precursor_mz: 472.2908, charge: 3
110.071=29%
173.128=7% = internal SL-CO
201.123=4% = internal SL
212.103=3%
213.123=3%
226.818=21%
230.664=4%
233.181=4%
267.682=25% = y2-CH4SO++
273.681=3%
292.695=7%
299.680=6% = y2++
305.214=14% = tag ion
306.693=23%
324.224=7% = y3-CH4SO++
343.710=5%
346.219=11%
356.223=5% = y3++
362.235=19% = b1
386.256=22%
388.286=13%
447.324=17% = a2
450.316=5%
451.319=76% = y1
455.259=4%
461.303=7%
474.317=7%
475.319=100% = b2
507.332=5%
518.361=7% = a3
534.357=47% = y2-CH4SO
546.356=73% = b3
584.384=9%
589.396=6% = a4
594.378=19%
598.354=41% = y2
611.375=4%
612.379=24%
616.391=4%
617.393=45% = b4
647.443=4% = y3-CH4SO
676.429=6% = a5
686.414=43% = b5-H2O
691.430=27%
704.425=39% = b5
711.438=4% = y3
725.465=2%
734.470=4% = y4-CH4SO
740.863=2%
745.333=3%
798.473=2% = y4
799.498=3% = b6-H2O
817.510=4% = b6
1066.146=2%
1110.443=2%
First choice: (tmtpro)-GLAASLM(ox)K(tmtpro)
Confidence: high, 99%
PTMs: a TMTpro tag on the N-terminus, oxidation on M7 and a TMTpro tag on K8
Molecular formula: C50[13C]14H113N11[15N]4O17S
Precursor error: -0.4 ppm
Explained intensity: 69%
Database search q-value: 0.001
Precursor neutral mass: 1413.851 Da
Order taken from the database: none

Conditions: The proteins were cleaved with trypsin. Instrument for these spectra: Orbitrap Fusion Lumos.